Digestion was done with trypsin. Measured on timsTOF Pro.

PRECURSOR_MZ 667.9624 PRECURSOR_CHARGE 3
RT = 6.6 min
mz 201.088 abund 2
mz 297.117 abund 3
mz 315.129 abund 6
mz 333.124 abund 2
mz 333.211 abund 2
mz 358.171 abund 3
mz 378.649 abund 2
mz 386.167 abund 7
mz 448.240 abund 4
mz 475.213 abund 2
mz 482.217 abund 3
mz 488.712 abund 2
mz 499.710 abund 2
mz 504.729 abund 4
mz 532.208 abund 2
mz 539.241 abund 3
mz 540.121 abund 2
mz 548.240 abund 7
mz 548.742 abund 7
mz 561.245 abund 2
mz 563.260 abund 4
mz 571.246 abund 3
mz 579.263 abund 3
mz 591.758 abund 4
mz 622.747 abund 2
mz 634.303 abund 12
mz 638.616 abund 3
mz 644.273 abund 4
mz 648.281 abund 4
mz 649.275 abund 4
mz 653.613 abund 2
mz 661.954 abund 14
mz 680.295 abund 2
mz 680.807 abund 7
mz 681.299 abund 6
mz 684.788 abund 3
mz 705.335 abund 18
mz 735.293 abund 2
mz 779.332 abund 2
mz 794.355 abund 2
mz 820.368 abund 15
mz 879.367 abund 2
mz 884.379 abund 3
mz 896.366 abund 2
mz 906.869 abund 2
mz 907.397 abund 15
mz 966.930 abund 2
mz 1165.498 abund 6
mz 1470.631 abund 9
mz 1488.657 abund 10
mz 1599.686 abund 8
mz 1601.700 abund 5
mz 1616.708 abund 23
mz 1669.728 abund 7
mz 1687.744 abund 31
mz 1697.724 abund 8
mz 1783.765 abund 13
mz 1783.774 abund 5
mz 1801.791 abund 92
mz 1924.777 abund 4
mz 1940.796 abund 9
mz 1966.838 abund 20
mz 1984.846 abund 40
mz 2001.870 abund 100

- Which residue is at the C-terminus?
  Lysine (K)

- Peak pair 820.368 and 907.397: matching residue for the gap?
  That is a gap of 87.029, so it matches serine (S) (residue mass 87.032).

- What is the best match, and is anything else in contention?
  AENAQQHTNTSDAADDSVK - 0.99

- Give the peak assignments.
  y3+ 333.211
y4+ 448.240
y5+ 563.260
y6+ 634.303
y7+ 705.335
y8+ 820.368
y9+ 907.397
y10++ 504.729
y13++ 680.807
y14+ 1488.657
y15+ 1616.708
y16+ 1687.744
y17+ 1801.791
b2+ 201.088
b3+ 315.129
b4+ 386.167
b7+ 779.332
b10++ 548.240
b11++ 591.758
b12++ 649.275
b13++ 684.788
y14-H2O+ 1470.631
y15-NH3+ 1599.686
y16-H2O+ 1669.728
y17-H2O+ 1783.774
b3-H2O+ 297.117
b9-H2O++ 488.712
b10-H2O++ 539.241
b11-NH3+ 1165.498
a4+ 358.171
precursor-H2O+++ 661.954
precursor+ 2001.870
b10++ 13C 548.742